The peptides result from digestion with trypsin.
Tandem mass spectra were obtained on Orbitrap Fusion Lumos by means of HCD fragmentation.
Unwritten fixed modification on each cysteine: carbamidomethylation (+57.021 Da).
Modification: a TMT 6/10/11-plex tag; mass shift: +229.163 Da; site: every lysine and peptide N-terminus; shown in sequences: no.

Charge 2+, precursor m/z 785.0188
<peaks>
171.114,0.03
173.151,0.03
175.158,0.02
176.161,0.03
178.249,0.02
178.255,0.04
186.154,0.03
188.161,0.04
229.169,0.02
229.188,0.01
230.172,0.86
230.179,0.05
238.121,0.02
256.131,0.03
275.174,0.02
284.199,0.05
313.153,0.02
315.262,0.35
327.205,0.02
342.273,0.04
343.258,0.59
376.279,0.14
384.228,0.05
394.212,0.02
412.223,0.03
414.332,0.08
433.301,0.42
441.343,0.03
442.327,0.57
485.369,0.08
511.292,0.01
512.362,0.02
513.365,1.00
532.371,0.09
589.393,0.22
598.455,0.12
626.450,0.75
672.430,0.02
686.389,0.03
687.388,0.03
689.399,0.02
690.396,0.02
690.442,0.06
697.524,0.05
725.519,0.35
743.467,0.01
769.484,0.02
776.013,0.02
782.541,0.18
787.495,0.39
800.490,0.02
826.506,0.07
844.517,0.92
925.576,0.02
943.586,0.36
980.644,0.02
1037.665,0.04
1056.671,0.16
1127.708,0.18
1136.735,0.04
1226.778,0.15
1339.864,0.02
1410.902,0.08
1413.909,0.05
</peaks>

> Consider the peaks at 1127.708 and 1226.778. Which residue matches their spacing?
Gap: 99.070 | Match: valine (V) | Residue mass: 99.068

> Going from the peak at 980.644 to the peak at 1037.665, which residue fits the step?
A gap of 57.021 fits glycine (G), residue mass 57.021.

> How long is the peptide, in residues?
Residues: 12.

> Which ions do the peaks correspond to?
513.365 -> b3, 844.517 -> y7, 230.172 -> whole tag, 626.450 -> b4, 343.258 -> b1, 442.327 -> b2, 433.301 -> y2, 787.495 -> y6, 943.586 -> y8, 315.262 -> a1, 725.519 -> b5, 589.393 -> y4, 1127.708 -> y10, 782.541 -> b6, 1056.671 -> y9, 1226.778 -> y11, 376.279 -> y1, 598.455 -> a4, 532.371 -> y3, 414.332 -> a2, 485.369 -> a3, 826.506 -> y7-H2O, 690.442 -> y5, 697.524 -> a5, 284.199 -> VAL internal, 1136.735 -> b10, 1037.665 -> b9, 412.223 -> PTGVG internal, 256.131 -> GPT internal, 171.114 -> VA internal, 238.121 -> GPT-H2O internal, 769.484 -> y6-H2O, 925.576 -> y8-H2O, 980.644 -> b8, 313.153 -> GPTG internal, 776.013 -> p-H2O++, 672.430 -> y5-H2O

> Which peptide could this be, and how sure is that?
1) IVALVGPTGVGK, confident

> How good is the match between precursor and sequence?
By calculation the m/z is 785.0106, which means an error of +10.4 ppm.

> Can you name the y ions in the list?
y1, y2, y3, y4, y5, y6, y7, y8, y9, y10 and y11.

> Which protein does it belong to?
Flagellar biosynthesis protein FlhF (Dhaf_4133, B8FTQ0), residues 218 to 229.

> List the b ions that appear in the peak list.
b1, b2, b3, b4, b5, b6, b8, b9 and b10.